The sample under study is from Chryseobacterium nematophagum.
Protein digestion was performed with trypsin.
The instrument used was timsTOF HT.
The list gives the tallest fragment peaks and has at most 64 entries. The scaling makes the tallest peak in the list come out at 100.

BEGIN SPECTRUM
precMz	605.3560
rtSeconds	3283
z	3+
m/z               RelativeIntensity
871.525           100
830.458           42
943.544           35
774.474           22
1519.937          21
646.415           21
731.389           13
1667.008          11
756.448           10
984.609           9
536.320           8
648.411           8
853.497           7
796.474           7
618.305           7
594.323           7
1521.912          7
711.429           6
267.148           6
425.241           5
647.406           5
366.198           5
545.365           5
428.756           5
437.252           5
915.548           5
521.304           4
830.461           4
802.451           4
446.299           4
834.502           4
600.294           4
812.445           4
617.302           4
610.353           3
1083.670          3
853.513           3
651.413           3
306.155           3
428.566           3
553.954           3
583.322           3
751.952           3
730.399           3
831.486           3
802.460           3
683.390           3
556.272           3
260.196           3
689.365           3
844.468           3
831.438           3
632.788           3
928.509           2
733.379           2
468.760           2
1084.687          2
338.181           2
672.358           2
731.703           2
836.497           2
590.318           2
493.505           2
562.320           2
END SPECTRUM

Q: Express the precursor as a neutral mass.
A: From (m/z − 1.00728) × 3 we get 1813.046 Da.

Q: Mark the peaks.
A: {"260.196": "y2 +LK", "446.299": "y4 +SV", "545.365": "y5 +V", "646.415": "y6 +T", "774.474": "y7 +Q", "871.525": "y8 +P", "984.609": "y9 +L", "1083.670": "y10 +V", "1519.937": "y14", "1667.008": "y15 +F", "618.305": "b5", "731.389": "b6 +L", "366.198": "b6(2+)", "830.458": "b7 +V", "943.544": "b8 +L", "853.513": "y8-18", "751.952": "y14-17(2+)", "600.294": "b5-18", "812.445": "b7-18", "267.148": "a2", "802.460": "a7", "915.548": "a8", "338.181": "internal-SHL", "437.252": "internal-VSHL"}

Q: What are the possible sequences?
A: FFVSHLVLPQTVSVLK
P(correct): 0.99

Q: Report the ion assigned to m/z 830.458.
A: Ion b7 is the peak at m/z 830.458: the first 7 residues (FFVSHLV), charge 1+.